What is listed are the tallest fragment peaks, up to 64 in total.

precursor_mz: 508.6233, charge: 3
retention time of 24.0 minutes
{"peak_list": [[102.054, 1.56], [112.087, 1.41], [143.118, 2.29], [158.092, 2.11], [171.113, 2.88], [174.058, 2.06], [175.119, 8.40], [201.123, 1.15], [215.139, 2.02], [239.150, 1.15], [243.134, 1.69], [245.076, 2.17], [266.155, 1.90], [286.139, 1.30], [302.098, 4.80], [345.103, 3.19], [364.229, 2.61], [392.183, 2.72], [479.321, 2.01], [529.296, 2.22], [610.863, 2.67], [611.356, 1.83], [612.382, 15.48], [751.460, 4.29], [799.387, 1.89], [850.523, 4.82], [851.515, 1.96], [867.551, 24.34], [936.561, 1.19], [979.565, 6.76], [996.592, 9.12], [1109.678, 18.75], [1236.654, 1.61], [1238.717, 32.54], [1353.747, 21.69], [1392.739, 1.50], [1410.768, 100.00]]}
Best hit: IGDEIEVRPGIVAR
P(correct): 99%
Next best: none close
Precursor error: +0.9 ppm; Share of listed intensity explained: 91%; Bonds covered: 8 of 13; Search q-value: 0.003; Taxon: Acanthamoeba castellanii; Order not shown by the fragments: V7-R8, P9-A13
Annotated peaks: 175.119 [y1+], 612.382 [y6+], 867.551 [y8+], 996.592 [y9+], 1109.678 [y10+], 1238.717 [y11+], 1353.747 [y12+], 1410.768 [y13+], 171.113 [b2+], 286.139 [b3+], 158.092 [y1-NH3+], 751.460 [y7-NH3+], 850.523 [y8-NH3+], 979.565 [y9-NH3+], 610.863 [y11-H2O++], 611.356 [y11-NH3++], 143.118 [a2+], 215.139 [internal-EI-CO], 243.134 [internal-EI], 245.076 [internal-DE], 302.098 [internal-GDE], 102.054 [immonium E], 112.087 [immonium R-NH3]

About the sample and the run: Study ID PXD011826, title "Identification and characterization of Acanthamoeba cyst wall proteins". Species of origin: Acanthamoeba castellanii str. Neff. Experimental condition: strain: Neff; material: purified mature cyst walls. Protein digestion was performed with trypsin.